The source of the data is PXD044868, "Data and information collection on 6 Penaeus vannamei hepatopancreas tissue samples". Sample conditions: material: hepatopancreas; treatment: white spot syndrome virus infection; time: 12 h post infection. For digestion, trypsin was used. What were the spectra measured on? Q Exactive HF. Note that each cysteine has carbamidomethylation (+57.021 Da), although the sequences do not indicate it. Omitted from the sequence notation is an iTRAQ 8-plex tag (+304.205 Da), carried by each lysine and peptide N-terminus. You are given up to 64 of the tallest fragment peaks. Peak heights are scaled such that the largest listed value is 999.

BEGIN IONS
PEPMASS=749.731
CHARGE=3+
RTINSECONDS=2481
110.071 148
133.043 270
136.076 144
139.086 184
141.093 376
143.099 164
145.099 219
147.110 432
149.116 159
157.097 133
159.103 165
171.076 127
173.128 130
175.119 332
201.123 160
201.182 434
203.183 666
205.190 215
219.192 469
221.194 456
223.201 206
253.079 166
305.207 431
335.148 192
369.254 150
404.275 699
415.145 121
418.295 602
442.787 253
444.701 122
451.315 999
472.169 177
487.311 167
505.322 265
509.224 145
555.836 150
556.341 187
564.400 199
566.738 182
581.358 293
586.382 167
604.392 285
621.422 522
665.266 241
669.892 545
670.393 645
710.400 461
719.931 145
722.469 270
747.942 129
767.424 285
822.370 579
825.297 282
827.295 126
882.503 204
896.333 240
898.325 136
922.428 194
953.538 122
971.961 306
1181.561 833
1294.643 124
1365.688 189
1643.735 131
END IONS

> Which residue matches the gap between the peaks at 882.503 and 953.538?
A gap of 71.035 fits alanine (A), residue mass 71.037.

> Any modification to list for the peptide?
No, none to report.

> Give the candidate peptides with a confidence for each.
LYEGPSDDLACTGIK, 99%

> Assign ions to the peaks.
451.315 y1
1181.561 b8
418.295 b1
621.422 y3
710.400 b3
581.358 b2
604.392 y3-NH3
767.424 b4
722.469 y4
133.043 immonium C(cam)
882.503 y5
564.400 y2
1365.688 b10
136.076 immonium Y
1294.643 b9
953.538 y6
415.145 PSDD internal

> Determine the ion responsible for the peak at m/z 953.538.
The ion at m/z 953.538 is y6, corresponding to the last 6 residues (ACTGIK), charge 1+.